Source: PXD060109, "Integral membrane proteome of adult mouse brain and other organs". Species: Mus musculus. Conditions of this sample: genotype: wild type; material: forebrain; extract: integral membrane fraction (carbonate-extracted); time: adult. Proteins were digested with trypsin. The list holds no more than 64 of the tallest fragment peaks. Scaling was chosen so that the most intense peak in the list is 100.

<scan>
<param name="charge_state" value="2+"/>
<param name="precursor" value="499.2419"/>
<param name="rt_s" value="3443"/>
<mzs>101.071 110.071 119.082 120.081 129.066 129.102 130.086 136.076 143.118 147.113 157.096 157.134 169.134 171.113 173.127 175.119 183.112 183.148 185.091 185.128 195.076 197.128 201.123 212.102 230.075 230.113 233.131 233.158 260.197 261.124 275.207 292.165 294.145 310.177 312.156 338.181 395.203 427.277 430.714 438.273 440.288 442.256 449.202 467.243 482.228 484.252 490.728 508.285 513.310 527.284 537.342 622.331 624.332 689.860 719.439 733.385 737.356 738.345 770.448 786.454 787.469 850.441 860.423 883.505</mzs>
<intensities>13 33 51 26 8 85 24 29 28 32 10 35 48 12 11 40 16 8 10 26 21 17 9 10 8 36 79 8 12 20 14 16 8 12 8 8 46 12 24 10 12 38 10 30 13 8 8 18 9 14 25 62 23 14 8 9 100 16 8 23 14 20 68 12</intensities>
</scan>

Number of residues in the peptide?
8 residues.

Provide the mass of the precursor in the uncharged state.
996.469 Da, obtained as 2 × (m/z − 1.00728).

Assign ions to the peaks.
y6 (737.356); a2 (233.131); y5 (622.331); y3 (395.203); y1 (175.119); parent-CH4SO²⁺ (467.243); Imm-Y (136.076); b2 (261.124); y7 (850.441); y4 (508.285); b2-CH4SO (197.128); parent-NH3²⁺ (490.728); y2 (338.181); b3-CH4SO (312.156)

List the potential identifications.
1) M[Oxidation]LDNLGYR [0.99]